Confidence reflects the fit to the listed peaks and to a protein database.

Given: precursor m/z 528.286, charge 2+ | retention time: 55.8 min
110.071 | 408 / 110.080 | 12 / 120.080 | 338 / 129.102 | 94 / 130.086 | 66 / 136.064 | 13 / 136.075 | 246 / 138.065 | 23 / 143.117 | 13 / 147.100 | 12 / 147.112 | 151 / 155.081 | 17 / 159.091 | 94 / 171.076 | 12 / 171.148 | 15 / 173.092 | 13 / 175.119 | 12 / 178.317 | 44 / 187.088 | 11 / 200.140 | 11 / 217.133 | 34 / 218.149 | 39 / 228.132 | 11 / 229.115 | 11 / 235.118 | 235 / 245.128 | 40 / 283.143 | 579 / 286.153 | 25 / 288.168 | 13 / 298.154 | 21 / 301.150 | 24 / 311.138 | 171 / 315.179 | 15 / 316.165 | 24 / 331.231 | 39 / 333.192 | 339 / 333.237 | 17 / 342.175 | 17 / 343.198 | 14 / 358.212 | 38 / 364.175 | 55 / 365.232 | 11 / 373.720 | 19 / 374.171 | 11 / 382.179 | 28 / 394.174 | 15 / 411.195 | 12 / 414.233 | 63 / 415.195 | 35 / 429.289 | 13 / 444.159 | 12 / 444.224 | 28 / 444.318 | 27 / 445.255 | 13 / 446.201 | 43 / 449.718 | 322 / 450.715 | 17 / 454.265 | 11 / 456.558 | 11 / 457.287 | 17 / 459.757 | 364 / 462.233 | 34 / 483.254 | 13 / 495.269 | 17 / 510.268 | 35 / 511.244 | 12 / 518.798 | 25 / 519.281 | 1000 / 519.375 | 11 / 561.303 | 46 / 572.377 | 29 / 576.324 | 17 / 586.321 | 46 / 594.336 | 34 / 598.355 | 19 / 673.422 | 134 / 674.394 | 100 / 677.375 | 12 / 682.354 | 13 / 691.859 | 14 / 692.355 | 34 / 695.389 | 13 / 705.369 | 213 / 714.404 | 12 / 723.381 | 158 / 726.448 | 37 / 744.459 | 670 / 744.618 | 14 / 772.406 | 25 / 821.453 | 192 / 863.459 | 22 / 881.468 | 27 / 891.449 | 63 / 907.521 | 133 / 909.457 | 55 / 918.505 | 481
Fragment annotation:
| m/z | ion |
|---|---|
| 519.281 | precursor-H2O 2+ |
| 918.505 | y7 |
| 110.071 | immonium H |
| 459.757 | y7 2+ |
| 333.192 | y2 |
| 120.080 | immonium F |
| 235.118 | b2 |
| 705.369 | b6-H2O |
| 821.453 | y6 |
| 723.381 | b6 |
| 147.112 | y1 |
| 159.091 | immonium W |
| 129.102 | y1-H2O |
| 130.086 | y1-NH3 |
| 891.449 | b7-H2O |
| 364.175 | b3-H2O |
| 909.457 | b7 |
| 586.321 | internal PFLVE |
| 561.303 | y4 |
| 245.128 | internal PF |
| 358.212 | internal PFL |
| 415.195 | internal VEW |
| 462.233 | y3 |
| 217.133 | internal PF-CO |
| 594.336 | b5 |
| 444.224 | y3-H2O |
| 881.468 | a7 |
| 316.165 | y2-NH3 |
| 576.324 | b5-H2O |
| 495.269 | b4 |
| 315.179 | y2-H2O |
| 695.389 | a6 |
Suggested sequence: HPFLVEWK
How sure: 99%
PTMs: none; Calculated monoisotopic mass: 1054.5600 Da; Matched intensity: 58%; Bond coverage: 6 of 7; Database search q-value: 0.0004; Measured neutral mass: 1054.557 Da; Order not shown by the fragments: F3-L4

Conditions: Organisms in this study: Yarrowia lipolytica and Rhodotorula toruloides. The sample: strain: IFO0880; material: cells; method: label-free data-dependent acquisition, Orbitrap Fusion Lumos. Enzyme: trypsin. Fragmented by HCD.